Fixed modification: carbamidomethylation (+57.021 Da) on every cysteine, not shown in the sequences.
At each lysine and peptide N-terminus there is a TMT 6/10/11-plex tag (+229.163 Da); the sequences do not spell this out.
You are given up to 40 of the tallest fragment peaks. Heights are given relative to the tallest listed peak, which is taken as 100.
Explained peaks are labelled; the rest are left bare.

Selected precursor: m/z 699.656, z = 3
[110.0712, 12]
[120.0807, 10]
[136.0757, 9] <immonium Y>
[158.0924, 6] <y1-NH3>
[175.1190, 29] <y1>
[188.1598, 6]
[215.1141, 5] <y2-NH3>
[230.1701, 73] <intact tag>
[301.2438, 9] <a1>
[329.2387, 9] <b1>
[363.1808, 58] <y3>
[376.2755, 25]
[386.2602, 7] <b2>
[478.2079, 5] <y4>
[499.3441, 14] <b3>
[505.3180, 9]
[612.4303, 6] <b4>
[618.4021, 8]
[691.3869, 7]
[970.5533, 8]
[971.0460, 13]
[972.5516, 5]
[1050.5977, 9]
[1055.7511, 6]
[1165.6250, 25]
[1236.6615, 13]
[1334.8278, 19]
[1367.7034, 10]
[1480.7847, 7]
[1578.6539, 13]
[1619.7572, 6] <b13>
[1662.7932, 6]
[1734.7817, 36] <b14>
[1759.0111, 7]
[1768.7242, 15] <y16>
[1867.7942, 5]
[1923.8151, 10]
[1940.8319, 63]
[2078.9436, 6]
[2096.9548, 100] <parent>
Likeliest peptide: VGLIGSCTNSSYEDMGR with a sodium ion in place of a proton (+21.982 Da); the site is not settled
Confidence: 40%
Precursor neutral mass: 2095.946 Da

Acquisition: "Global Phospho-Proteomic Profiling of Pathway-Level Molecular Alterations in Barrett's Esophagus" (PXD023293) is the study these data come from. organism=Homo sapiens. Digested with trypsin. The mass spectrometer used for acquisition was Q Exactive HF-X. Processing: isotope clusters collapsed and converted to charge 1; other peaks left as measured.